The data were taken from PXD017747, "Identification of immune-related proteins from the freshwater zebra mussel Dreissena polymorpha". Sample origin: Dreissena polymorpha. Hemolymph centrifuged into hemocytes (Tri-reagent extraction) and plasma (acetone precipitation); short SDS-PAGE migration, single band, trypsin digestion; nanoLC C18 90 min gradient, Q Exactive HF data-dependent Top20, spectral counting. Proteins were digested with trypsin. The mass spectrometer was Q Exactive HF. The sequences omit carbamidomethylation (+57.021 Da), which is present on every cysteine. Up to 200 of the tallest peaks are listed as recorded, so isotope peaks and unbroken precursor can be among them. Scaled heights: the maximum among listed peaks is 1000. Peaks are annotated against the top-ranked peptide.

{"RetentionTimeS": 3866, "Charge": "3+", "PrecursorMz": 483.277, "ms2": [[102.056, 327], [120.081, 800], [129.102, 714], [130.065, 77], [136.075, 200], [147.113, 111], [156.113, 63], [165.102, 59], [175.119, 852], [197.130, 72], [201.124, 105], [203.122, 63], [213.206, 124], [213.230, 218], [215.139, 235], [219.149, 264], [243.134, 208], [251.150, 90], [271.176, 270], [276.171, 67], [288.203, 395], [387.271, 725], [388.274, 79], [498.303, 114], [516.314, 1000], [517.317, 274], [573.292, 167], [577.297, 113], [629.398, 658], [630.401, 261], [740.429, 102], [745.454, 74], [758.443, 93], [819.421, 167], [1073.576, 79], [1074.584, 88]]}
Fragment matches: 102.056 E immonium; 120.081 F immonium; 175.119 y1; 215.139 internal-LE-CO; 219.149 a2; 243.134 internal-LE; 271.176 y2-NH3; 276.171 internal-FK; 288.203 y2; 387.271 y3; 388.274 y3 isotope; 498.303 y4-H2O; 516.314 y4; 517.317 y4 isotope; 577.297 b5; 629.398 y5; 630.401 y5 isotope; 740.429 y6-H2O; 758.443 y6; 819.421 b7; 1073.576 y9; 1074.584 y9 isotope
Best match: VFKSDLELEVLR
Conf.: very strong, 99%
Modifications: none | Share of listed intensity explained: 77% | Bonds covered: 8 of 11 | From protein: Xaa-Pro dipeptidase (DPMN_175637, A0A9D4IG83) | Protein positions: 186-197 | Order not shown by the fragments: V1-K3, S4-D5